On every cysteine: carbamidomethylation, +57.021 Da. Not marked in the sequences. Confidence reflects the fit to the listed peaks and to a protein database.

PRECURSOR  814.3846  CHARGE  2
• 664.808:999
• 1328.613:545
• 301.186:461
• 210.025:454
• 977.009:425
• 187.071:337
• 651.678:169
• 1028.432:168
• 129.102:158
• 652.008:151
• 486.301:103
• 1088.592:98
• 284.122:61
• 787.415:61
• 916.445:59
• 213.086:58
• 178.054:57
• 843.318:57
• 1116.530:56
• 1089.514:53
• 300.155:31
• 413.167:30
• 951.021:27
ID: DALPDAEEWDGKPGK, probability 99%
Mods: none
Elemental formula: C71H106N18O26
Monoisotopic mass: 1626.7526 Da
Mass error: +1.3 ppm
Share of listed intensity explained: 64%
Backbone bonds with an ion: 7 of 14
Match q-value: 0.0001
Protein: Ferredoxin 1 (fdxA, P0A122)
Position in protein: 87-101
Species: Pseudomonas putida
Measured neutral mass: 1626.755 Da
Order not shown by the fragments: D1-A2, P4-D5, A6-E7, W9-D10, G11-K12, P13-K15
Assignments: 129.10 y1-H2O, 187.07 b2, 213.09 int(PD), 284.12 int(PDA), 300.16 b3, 301.19 y3, 413.17 int(PDAE), 486.30 y5, 664.81 y12 2+, 787.42 y7, 916.45 y8, 1116.53 y10, 1328.61 y12

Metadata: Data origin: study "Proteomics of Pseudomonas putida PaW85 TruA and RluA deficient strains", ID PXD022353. The sample was taken from Pseudomonas putida KT2440. Conditions of this sample: strain: PaW85 (KT2440 isogenic); material: whole cells; genotype: wild type; medium: M9 glucose + casamino acids; time: mid-log phase. Cleavage enzyme: trypsin. Tandem mass spectra were obtained on LTQ Orbitrap XL.